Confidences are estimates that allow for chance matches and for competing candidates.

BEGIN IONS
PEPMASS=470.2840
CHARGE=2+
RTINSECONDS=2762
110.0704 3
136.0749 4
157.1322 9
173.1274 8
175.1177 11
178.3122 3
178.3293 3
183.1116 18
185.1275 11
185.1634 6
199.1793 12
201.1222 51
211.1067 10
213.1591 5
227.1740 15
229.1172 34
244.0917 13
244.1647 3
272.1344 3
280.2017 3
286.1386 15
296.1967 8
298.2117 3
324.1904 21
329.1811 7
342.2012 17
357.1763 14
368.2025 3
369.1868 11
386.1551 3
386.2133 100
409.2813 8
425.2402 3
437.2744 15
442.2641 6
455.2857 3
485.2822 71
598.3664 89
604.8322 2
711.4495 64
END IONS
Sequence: EVILVPNR (99%)
Formula: C42H74N12O12
Precursor mass error: -1.6 ppm
Share of listed intensity explained: 79%
Bond coverage: 5 of 7
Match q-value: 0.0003
Order taken from the database: E1-V2, P6-N7
What each peak is: 175.12 -> y1 | 386.21 -> y3 | 485.28 -> y4 | 598.37 -> y5 | 711.45 -> y6 | 229.12 -> b2 | 342.20 -> b3 | 455.29 -> b4 | 272.13 -> y2-NH3 | 368.20 -> y3-H2O | 369.19 -> y3-NH3 | 211.11 -> b2-H2O | 324.19 -> b3-H2O | 437.27 -> b4-H2O | 201.12 -> a2 | 185.16 -> int VI-CO | 199.18 -> int IL-CO | 213.16 -> int VI | 227.17 -> int IL

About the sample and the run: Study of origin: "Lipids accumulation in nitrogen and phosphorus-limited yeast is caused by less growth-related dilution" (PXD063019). Organisms in this study: Yarrowia lipolytica and Rhodotorula toruloides. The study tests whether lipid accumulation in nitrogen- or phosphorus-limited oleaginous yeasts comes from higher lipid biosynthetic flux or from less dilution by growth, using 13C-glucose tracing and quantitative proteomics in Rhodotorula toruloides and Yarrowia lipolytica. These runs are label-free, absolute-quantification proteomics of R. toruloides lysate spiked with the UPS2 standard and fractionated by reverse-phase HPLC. Experimental condition: strain: IFO0880; material: cells; method: label-free data-dependent acquisition, Orbitrap Fusion Lumos. Proteins were digested with trypsin. Fragmentation = HCD.